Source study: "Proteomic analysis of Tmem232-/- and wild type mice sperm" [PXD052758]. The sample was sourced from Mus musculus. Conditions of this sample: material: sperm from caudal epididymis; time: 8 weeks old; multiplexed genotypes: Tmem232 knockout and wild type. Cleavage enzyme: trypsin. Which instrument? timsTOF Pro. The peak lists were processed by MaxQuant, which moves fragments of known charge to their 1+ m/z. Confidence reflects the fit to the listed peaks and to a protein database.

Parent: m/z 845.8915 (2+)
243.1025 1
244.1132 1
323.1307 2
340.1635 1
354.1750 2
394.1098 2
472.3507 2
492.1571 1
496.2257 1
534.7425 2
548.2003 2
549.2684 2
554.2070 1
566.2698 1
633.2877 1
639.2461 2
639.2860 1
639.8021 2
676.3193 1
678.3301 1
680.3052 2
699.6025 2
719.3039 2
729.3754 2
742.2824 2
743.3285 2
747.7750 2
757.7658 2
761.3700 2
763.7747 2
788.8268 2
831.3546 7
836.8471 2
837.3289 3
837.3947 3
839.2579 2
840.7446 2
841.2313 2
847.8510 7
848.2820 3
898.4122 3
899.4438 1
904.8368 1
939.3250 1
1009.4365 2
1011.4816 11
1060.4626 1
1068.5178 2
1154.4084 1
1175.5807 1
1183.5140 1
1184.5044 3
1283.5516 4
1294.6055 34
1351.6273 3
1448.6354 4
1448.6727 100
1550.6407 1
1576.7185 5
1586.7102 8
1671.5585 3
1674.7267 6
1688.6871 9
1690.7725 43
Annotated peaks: y16 (1448.6727), p (1690.7725), y14 (1294.6055), y11 (1011.4816), y17 (1576.7185), p-NH3++ (837.3947), y15 (1351.6273), b7 (680.3052), y12 (1068.5178), b3-NH3 (323.1307), y14-NH3++ (639.2860), y15++ (676.3193), b3 (340.1635), b11 (1060.4626)
First choice: NQPGP[Oxidation]P[Oxidation]GP[Oxidation]P[Oxidation]GPP[Oxidation]GSAGAR
Conf.: 0.20
Other candidates: NQPGP[Oxidation]P[Oxidation]GPP[Oxidation]GP[Oxidation]P[Oxidation]GSAGAR (confidence 0.20); none of these (confidence 0.60)
Positional isomers that this scan does not fully resolve.
Observed mass: 1689.768 Da